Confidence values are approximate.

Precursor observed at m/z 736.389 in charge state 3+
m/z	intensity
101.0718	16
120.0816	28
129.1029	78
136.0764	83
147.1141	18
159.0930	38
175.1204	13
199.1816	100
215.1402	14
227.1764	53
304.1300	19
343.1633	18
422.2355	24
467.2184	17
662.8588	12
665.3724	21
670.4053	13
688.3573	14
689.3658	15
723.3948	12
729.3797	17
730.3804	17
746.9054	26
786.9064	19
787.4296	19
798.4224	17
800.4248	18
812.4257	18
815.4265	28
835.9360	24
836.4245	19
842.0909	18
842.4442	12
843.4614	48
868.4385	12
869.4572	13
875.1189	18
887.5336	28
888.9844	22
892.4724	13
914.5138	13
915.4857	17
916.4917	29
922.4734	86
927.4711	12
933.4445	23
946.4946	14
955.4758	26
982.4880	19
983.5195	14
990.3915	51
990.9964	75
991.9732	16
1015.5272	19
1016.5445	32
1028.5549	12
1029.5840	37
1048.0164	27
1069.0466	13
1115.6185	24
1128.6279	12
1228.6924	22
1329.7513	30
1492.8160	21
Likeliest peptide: ILAGDNMYTLVDEARLGEVK [99%]
Elemental formula: C96H159N25O32S
Calculated monoisotopic mass: 2206.1304 Da
Explained intensity: 41%
Cleavages seen: 10 of 19
Protein match: H(+)/Cl(-) exchange transporter ClcA (DEACI_0494, A0A8S0X381)
Stretches of unproven order: G4-D5, D12-V19
Ion assignments:
129.10: y1-18
136.08: Imm-Y
147.11: y1
199.18: a2
227.18: b2
665.37: y12^2+
730.38: parent-18^3+
746.91: y13^2+
812.43: y14^2+
869.46: y15^2+
955.48: y17^2+
982.49: y18-17^2+
991.00: y18^2+
1016.54: y9
1115.62: y10
1228.69: y11
1329.75: y12
1492.82: y13

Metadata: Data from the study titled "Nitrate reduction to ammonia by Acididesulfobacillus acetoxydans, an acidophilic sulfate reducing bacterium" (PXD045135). The sample was obtained from Acididesulfobacillus acetoxydans. The sample: strain: DSM 29876; material: cells; medium: anoxic basal medium with glycerol and yeast extract; time: mid-exponential phase; treatment: sulfate as electron acceptor (20 mM sulfate). Protease used: trypsin. Acquisition details: instrument Orbitrap Exploris 480, fragmentation HCD.